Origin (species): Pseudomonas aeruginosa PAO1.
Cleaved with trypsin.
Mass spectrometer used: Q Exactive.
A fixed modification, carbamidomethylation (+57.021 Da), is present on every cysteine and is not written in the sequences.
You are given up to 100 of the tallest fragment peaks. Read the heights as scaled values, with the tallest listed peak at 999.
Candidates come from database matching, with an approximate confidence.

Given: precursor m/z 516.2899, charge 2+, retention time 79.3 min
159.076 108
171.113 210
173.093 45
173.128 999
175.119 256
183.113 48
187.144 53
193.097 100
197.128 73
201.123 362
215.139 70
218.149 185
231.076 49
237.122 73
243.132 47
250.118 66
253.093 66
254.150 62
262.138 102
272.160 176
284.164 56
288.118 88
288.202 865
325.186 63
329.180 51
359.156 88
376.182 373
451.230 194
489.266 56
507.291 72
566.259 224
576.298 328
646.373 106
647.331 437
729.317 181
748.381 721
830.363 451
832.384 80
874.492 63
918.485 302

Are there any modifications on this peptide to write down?
No, none to report.

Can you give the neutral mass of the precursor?
Computed: 1030.565 Da. Method: (m/z − 1.00728) × 2.

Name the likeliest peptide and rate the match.
1. LGITASINDK (99%)

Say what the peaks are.
171.11 b2, 254.15 int. GIT-18, 262.14 y2, 272.16 int. GIT, 359.16 y3-17, 376.18 y3, 451.23 y9-17(2+), 489.27 y4, 576.30 y5, 647.33 y6, 748.38 y7, 918.49 y9